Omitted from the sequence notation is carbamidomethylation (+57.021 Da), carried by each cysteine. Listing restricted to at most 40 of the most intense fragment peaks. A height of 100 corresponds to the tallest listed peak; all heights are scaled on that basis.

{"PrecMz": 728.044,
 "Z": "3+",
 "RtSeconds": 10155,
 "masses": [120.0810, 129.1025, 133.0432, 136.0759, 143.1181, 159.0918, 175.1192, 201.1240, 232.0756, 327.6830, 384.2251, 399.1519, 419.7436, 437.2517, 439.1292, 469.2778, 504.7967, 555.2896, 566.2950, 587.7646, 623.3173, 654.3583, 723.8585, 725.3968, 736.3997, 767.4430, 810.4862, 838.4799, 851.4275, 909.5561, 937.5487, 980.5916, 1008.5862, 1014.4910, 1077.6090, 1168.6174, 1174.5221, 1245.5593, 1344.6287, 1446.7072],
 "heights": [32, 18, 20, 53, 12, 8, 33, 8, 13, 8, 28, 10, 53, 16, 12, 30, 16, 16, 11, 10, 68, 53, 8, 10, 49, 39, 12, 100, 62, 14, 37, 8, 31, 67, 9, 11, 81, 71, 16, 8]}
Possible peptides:
1. SRDPVVLAVACYDIGEYVR (confident)
PTMs: only the fixed ones | Chemical formula: C96H152N26O30S | Intensity explained: 91% | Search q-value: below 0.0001 | Protein match: ATPase V1 complex subunit H C-terminal domain-containing protein (733031, A0A8R2M4V1) | Residues: 457-475 | Taxon: Bombyx mori | Precursor neutral mass: 2181.110 Da
What each peak is:
m/z 133.0432: immonium C(cam)
m/z 136.0759: immonium Y
m/z 175.1192: y1
m/z 232.0756: AC internal
m/z 327.6830: b6^2+
m/z 384.2251: b7^2+
m/z 419.7436: b8^2+
m/z 437.2517: y3
m/z 439.1292: CYD internal
m/z 469.2778: b9^2+
m/z 504.7967: b10^2+
m/z 555.2896: b5
m/z 566.2950: y4
m/z 587.7646: y9^2+
m/z 623.3173: y5
m/z 654.3583: b6
m/z 723.8585: b13^2+
m/z 736.3997: y6
m/z 767.4430: b7
m/z 810.4862: a8
m/z 838.4799: b8
m/z 851.4275: y7
m/z 909.5561: a9
m/z 937.5487: b9
m/z 980.5916: a10
m/z 1008.5862: b10
m/z 1014.4910: y8
m/z 1168.6174: b11
m/z 1174.5221: y9
m/z 1245.5593: y10
m/z 1344.6287: y11
m/z 1446.7072: b13

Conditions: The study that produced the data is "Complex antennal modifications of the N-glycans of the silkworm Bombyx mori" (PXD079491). Sampled organism(s): Bombyx mori. Sample conditions: extract: HILIC glycopeptide enrichment, trypsin in-solution digest. Digestion: trypsin. Instrument used: Q Exactive HF. Fragmentation used: HCD.